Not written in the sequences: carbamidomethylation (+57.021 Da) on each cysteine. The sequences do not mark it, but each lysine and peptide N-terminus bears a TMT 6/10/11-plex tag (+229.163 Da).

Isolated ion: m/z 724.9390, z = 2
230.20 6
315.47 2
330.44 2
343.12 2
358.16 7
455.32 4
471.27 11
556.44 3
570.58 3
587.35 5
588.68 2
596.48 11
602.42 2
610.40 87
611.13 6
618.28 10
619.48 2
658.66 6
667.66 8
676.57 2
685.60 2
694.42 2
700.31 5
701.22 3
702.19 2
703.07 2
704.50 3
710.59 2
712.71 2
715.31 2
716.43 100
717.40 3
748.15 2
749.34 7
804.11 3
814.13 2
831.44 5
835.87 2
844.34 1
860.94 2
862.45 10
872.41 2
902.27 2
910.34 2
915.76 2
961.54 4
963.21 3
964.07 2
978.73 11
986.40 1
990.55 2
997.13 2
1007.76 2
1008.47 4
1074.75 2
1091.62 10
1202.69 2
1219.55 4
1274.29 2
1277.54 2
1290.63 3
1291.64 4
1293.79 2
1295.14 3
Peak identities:
m/z 230.20: y2 +PN
m/z 587.35: y3 +K
m/z 831.44: y5 +ML
m/z 978.73: y6 +F
m/z 1091.62: y7 +L
m/z 358.16: b1 +Q
m/z 471.27: b2 +L
m/z 618.28: b3 +F
m/z 749.34: b4 +M
m/z 862.45: b5 +L
m/z 610.40: b6(2+) +K
m/z 961.54: y6-NH3
m/z 716.43: parent-H2O(2+)
m/z 619.48: b3+i
Candidate: QLFMLKPN [99%]
Mods: only the fixed ones; Monoisotopic mass: 1447.8627 Da; Precursor error: +0.5 ppm; Bond coverage: 6 of 7; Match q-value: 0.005; From protein: Protein 4.2 (Epb42, P49222); Residues: 531-538; Organism: Mus musculus; Neutral mass: 1447.863 Da; Specificity: one end was not made by the enzyme

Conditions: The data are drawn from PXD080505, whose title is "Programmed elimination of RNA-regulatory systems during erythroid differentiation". Organisms in this study: Homo sapiens and Mus musculus. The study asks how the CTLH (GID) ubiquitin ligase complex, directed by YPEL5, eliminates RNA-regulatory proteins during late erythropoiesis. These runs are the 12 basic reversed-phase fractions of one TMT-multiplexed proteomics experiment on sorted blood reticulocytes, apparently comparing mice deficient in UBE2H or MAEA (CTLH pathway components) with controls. Sample details: material: sorted blood reticulocytes; method: TMT multiplexed, SPS-MS3 with FAIMS; fraction: BPRP fraction 12. The peptides result from digestion with trypsin. Ion dissociation was performed by CID. Fragment masses are of low resolution, good to about 0.5 m/z.